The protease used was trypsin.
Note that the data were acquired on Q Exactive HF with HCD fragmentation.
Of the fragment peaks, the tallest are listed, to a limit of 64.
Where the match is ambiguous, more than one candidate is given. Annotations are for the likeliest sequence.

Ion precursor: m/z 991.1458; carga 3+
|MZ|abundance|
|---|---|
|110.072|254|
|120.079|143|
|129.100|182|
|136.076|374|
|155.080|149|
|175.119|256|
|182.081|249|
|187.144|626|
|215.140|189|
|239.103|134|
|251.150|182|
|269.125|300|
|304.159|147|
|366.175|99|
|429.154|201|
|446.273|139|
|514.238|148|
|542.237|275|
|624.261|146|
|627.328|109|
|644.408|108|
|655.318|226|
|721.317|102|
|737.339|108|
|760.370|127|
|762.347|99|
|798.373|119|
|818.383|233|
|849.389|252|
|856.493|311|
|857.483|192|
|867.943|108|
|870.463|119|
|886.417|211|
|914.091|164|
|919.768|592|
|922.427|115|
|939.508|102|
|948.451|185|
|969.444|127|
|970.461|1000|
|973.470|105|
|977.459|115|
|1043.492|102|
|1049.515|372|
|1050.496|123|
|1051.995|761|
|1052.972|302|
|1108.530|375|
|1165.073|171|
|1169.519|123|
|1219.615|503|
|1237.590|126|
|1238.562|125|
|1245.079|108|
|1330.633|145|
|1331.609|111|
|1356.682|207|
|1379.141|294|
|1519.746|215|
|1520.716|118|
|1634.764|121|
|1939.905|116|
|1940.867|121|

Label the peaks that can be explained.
{"y1": 175.119, "y2": 304.159, "y7": 849.389, "y8": 948.451, "y9": 1049.515, "y11": 1219.615, "y12": 1356.682, "y13": 1519.746, "y13++": 760.370, "y14": 1634.764, "y15++": 886.417, "y17": 1939.905, "y17++": 970.461, "y18++": 1051.995, "y19++": 1108.530, "y20++": 1165.073, "y21++": 1245.079, "y23++": 1330.633, "y24++": 1379.141, "y24+++": 919.768, "b2": 215.140, "y18-NH3++": 1043.492, "a2": 187.144, "int. PG": 155.080, "int. PGN": 269.125, "int. PGNC[Carbamidomethyl]": 429.154, "int. PGNC[Carbamidomethyl]L": 542.237, "int. PGNC[Carbamidomethyl]LI": 655.318, "immonium H": 110.072, "immonium Y": 136.076}

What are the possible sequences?
1) TLPGNC[Carbamidomethyl]LIYPAHDYHGLTVSTVEEER [99%]